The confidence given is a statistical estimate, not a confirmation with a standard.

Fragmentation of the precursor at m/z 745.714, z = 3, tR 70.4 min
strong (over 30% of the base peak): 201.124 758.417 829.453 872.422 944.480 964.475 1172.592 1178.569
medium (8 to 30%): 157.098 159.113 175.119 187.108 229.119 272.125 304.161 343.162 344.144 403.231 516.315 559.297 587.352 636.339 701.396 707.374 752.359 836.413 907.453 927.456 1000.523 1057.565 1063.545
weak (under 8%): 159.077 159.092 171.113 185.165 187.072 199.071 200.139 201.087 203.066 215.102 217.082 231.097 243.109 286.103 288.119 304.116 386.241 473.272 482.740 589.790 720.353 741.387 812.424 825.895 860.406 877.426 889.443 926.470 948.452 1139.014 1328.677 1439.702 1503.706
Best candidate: KSGLSYAEAGVDIDAGNALVER
Reliability: almost certain
Modifications: none; Formula: C95H155N27O35; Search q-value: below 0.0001; Protein: Phosphoribosylformylglycinamidine cyclo-ligase (purM, A1B8Z8); Location: 5-26; Organism: Paracoccus denitrificans
Ions assigned: 157.098 int. GV; 159.077 int. DA-CO; 171.113 int. GL; 175.119 y1; 187.072 int. DA; 187.108 int. VD-CO; 201.087 int. AE; 201.124 int. LS; 215.102 int. VD; 229.119 int. DI; 243.109 int. AGN; 272.125 int. AEA; 304.161 y2; 343.162 int. AGVD; 344.144 int. DID; 386.241 b4; 403.231 y3; 473.272 b5; 482.740 b10²⁺; 516.315 y4; 587.352 y5; 589.790 b12²⁺; 636.339 b6; 701.396 y6; 707.374 b7; 741.387 y7-NH3; 758.417 y7; 812.424 y8-NH3; 829.453 y8; 836.413 b8; 889.443 b9-H2O; 907.453 b9; 926.470 y9-H2O; 927.456 y9-NH3; 944.480 y9; 964.475 b10; 1057.565 y10; 1063.545 b11; 1172.592 y11; 1178.569 b12; 1328.677 y13

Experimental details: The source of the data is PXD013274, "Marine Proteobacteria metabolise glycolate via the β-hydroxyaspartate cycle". The biological material was derived from Paracoccus denitrificans PD1222. Experimental condition: strain: PD1222; material: cells; time: mid-exponential phase; extract: SDS lysate, tryptic peptides (SP3). Protein cleavage by trypsin. Recorded on Q Exactive.